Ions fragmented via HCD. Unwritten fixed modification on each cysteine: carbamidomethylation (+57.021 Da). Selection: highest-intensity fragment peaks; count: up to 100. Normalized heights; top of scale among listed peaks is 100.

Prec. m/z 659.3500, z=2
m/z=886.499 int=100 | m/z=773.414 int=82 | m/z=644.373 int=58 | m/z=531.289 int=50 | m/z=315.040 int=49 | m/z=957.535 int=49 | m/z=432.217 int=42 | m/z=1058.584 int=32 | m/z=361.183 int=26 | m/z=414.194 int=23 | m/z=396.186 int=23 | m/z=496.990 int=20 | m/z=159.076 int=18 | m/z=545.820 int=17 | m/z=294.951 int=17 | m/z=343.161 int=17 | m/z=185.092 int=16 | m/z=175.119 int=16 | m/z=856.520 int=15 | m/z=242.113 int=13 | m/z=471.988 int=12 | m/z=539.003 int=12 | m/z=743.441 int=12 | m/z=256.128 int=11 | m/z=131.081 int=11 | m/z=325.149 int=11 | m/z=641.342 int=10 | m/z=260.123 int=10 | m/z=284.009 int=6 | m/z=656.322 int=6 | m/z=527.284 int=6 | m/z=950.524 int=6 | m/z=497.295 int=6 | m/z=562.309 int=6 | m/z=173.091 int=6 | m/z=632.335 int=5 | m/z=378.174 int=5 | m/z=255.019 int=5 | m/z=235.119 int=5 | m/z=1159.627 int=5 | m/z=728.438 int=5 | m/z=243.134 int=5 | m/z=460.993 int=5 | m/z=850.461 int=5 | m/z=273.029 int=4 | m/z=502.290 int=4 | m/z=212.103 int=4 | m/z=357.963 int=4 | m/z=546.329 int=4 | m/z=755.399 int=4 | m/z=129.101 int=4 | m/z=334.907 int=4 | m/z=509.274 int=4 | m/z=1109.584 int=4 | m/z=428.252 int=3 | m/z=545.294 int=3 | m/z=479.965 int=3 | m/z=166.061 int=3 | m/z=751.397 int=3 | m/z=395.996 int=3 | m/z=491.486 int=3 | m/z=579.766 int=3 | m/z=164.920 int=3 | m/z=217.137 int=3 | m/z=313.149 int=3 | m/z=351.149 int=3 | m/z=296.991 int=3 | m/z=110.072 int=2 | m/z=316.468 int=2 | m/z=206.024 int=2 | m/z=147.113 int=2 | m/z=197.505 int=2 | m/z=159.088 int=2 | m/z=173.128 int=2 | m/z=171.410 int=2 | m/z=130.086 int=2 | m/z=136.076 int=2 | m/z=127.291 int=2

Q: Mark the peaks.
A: 175.12 y1 +R, 361.18 y3 +GE, 531.29 y5 +VA, 644.37 y6 +L, 773.41 y7 +E, 1058.58 y10 +TAL, 1159.63 y11 +T, 159.08 b2 +SA, 260.12 b3 +T, 545.29 b6 +TAL, 886.50 b9 +ELV, 957.54 b10 +A, 755.40 y7-H2O, 242.11 b3-H2O, 343.16 b4-H2O, 414.19 b5-H2O, 527.28 b6-H2O, 656.32 b7-H2O, 131.08 a2, 173.09 AT internal, 243.13 LE internal

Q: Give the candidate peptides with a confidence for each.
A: SATTALELVAGER (0.90)

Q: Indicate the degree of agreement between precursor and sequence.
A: Calculation gives m/z 659.3541, hence an error of -6.2 ppm.

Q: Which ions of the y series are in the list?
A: y1, y3, y5, y6, y7, y10 and y11.